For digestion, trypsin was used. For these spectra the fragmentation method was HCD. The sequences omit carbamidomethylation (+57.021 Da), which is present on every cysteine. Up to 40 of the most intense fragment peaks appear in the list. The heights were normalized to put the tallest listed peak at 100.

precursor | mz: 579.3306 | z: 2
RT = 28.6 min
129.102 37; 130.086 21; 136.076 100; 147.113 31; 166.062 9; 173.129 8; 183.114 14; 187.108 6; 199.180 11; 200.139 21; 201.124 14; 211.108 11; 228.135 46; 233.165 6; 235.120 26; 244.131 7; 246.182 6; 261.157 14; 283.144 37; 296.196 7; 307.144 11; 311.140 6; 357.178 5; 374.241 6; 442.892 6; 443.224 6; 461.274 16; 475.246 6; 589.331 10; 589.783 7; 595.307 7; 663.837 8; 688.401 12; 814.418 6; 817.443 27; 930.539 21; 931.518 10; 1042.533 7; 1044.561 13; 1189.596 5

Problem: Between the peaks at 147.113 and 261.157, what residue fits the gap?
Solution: The gap comes to 114.044. The residue that fits is asparagine (N), residue mass 114.043.

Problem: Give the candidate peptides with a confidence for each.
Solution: INIENISLNK, probability 99%

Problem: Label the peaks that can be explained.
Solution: {"y1-H2O": 129.102, "y1-NH3": 130.086, "y1": 147.113, "a2": 200.139, "b2-NH3": 211.108, "b2": 228.135, "y2-NH3": 244.131, "y2": 261.157, "internal NIE": 357.178, "y3": 374.241, "y4": 461.274, "y6": 688.401, "y7": 817.443, "y9": 1044.561}

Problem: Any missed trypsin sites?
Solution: There are none.

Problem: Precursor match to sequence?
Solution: The m/z calculates to 579.3299, so the error is +1.3 ppm.

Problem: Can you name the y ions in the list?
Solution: y1, y2, y3, y4, y6, y7 and y9.